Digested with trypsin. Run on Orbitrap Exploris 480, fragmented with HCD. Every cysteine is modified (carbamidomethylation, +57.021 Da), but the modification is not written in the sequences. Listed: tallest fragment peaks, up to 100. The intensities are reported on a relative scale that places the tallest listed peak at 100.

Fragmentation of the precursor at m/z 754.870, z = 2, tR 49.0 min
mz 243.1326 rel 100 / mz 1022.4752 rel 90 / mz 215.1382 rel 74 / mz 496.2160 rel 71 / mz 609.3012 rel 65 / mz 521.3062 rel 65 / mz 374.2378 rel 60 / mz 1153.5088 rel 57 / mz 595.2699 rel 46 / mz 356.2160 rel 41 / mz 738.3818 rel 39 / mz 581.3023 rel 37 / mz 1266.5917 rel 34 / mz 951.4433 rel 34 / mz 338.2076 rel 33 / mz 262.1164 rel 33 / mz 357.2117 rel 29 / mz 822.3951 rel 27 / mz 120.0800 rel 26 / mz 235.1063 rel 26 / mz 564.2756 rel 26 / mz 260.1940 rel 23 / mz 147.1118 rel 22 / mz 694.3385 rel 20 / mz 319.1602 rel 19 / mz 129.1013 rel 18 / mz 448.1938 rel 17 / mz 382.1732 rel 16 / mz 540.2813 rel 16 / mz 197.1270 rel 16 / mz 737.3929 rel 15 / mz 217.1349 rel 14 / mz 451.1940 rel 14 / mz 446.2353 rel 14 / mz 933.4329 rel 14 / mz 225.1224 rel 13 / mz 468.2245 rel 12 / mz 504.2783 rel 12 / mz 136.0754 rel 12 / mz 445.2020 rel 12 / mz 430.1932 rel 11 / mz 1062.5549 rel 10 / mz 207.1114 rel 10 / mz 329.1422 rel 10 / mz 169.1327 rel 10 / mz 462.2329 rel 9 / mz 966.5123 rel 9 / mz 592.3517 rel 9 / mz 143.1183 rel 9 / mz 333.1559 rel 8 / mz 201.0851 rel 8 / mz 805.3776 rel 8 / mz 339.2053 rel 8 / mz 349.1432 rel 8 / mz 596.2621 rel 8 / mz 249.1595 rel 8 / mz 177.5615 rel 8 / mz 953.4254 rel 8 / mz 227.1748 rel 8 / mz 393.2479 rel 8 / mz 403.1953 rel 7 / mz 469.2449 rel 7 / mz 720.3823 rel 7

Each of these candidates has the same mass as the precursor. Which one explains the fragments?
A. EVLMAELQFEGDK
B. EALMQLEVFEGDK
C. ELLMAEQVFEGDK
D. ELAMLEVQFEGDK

Choice C, ELLMAEQVFEGDK. Number of matched b and y ions: 3 for A, 5 for B, 11 for C and 7 for D.

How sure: almost certain, 99%
Fragment ions:
| m/z | ion |
|---|---|
| 120.0800 | imm F |
| 129.1013 | y(1)-H2O |
| 147.1118 | y(1) |
| 201.0851 | internal-AE |
| 215.1382 | a(2) |
| 225.1224 | b(2)-H2O |
| 227.1748 | internal-LL |
| 243.1326 | b(2) |
| 319.1602 | y(3) |
| 329.1422 | internal-AEQ |
| 338.2076 | b(3)-H2O |
| 356.2160 | b(3) |
| 430.1932 | y(4)-H2O |
| 469.2449 | b(4)-H2O |
| 540.2813 | b(5)-H2O |
| 595.2699 | y(5) |
| 694.3385 | y(6) |
| 805.3776 | y(7)-NH3 |
| 822.3951 | y(7) |
| 933.4329 | y(8)-H2O |
| 951.4433 | y(8) |
| 1022.4752 | y(9) |
| 1153.5088 | y(10) |
| 1266.5917 | y(11) |